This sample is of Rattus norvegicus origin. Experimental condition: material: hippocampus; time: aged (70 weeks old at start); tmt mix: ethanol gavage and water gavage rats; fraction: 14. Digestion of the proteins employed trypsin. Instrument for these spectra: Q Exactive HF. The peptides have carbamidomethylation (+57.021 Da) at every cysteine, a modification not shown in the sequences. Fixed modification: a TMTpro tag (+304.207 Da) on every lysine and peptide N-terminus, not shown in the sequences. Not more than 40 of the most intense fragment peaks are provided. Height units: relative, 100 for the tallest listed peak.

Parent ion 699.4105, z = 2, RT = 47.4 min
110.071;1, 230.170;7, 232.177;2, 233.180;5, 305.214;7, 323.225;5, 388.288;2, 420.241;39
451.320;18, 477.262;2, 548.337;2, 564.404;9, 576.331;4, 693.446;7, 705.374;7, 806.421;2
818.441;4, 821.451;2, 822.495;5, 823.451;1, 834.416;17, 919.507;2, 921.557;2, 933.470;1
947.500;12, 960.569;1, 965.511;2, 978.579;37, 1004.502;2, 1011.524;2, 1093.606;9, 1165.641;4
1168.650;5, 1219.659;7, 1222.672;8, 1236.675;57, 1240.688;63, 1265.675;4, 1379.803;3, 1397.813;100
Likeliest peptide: N(deam)GVEEIK
Match confidence: firm
Modifications: deamidation on N1
Molecular formula: C49[13C]14H106N10[15N]4O20
Precursor mass error: +0.4 ppm
Observed mass: 1396.806 Da
Residues the ladder does not order: none
Fragment ions:
* 1397.813 = precursor
* 420.241 = b1
* 978.579 = y6
* 451.320 = y1
* 834.416 = b5
* 947.500 = b6
* 564.404 = y2
* 693.446 = y3
* 705.374 = b4
* 305.214 = tag ion
* 822.495 = y4
* 576.331 = b3
* 477.262 = b2
* 548.337 = a3
* 919.507 = a6
* 921.557 = y5
* 806.421 = a5
* 960.569 = y6-H2O